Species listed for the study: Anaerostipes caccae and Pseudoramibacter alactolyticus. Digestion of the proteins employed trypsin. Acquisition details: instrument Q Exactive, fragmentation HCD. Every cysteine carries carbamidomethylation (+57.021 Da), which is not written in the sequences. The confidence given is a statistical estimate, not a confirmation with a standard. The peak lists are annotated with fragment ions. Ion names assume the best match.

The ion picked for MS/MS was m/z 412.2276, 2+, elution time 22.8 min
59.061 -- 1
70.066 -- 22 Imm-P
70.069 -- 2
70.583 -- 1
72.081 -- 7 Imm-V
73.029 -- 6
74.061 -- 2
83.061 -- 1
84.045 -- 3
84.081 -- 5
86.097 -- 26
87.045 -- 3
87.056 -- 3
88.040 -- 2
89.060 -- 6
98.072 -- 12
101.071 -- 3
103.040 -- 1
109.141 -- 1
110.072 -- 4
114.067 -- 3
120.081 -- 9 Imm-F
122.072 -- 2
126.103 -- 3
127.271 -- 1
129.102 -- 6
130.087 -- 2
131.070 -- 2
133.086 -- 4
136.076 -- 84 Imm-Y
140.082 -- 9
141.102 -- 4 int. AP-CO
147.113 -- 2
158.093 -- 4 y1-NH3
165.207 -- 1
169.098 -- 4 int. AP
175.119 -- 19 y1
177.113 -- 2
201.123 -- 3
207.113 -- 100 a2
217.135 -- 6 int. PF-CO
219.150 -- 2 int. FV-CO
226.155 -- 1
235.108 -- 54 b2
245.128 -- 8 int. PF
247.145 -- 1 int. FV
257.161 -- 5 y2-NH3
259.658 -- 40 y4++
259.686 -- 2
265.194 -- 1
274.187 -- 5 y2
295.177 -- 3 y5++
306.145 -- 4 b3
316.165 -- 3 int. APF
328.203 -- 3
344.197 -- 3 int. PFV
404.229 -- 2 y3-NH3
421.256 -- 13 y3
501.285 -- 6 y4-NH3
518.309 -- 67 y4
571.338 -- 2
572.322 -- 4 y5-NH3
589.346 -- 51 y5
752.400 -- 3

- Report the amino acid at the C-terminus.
  The residue is arginine (R).

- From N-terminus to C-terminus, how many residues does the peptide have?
  7 residues.

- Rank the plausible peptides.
  1. AYAPFVR	high

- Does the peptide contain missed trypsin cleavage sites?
  None present.

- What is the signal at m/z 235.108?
  The m/z 235.108 peak is b2, meaning the first 2 residues (AY), charge 1+.